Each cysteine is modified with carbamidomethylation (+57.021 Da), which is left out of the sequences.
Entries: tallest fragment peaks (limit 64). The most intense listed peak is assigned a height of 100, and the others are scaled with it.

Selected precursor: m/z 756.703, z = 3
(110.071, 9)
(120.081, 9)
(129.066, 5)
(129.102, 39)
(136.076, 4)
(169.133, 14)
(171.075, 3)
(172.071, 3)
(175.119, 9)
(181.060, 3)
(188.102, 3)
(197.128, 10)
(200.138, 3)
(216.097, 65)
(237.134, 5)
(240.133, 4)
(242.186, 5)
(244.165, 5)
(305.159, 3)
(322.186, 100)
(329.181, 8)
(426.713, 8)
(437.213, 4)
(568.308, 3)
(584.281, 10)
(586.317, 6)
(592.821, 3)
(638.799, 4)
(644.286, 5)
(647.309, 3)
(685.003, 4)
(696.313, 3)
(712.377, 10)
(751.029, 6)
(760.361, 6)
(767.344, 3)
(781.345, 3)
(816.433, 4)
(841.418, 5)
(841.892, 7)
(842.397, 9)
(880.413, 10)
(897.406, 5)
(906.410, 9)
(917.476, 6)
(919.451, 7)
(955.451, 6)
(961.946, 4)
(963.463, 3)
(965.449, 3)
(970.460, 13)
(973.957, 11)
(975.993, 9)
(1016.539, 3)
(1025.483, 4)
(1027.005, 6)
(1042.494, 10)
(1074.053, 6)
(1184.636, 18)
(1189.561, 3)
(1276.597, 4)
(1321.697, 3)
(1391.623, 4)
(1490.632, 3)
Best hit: TNIKEYKDSFSNEKFDFR - 99%
Modifications: none; Formula: C102H150N26O33; Share of listed intensity explained: 63%; Precursor neutral mass: 2267.087 Da; Order not fixed by the main ion series: T1-N2, S11-N12
Matched peaks:
| m/z | ion |
|---|---|
| 120.081 | immonium F |
| 136.076 | immonium Y |
| 175.119 | y1 |
| 188.102 | a2 |
| 216.097 | b2 |
| 242.186 | IK internal |
| 305.159 | y2-NH3 |
| 322.186 | y2 |
| 329.181 | b3 |
| 437.213 | y3 |
| 568.308 | b5-H2O |
| 584.281 | y4 |
| 586.317 | b5 |
| 638.799 | y10++ |
| 647.309 | y15+++ |
| 685.003 | y16+++ |
| 696.313 | y11++ |
| 712.377 | y5 |
| 751.029 | precursor-NH3+++ |
| 760.361 | y12++ |
| 841.418 | y6 |
| 841.892 | y13++ |
| 842.397 | y13++ 13C |
| 897.406 | y14-H2O++ |
| 906.410 | y14++ |
| 961.946 | y15-NH3++ |
| 965.449 | b16-NH3++ |
| 970.460 | y15++ |
| 973.957 | b16++ |
| 1027.005 | y16++ |
| 1042.494 | y8 |
| 1189.561 | y9 |
| 1276.597 | y10 |
| 1391.623 | y11 |

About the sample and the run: The sample was sourced from Homo sapiens. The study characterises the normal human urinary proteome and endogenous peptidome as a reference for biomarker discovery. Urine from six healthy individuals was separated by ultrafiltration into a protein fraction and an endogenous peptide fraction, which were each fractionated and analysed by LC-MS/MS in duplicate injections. Conditions of this sample: material: urine; clinical group: healthy; extract: protein fraction (ultrafiltration retentate, digested); fraction: fraction 7-9; method: LC-MS/MS, Q Exactive. Fragmentation was carried out by HCD.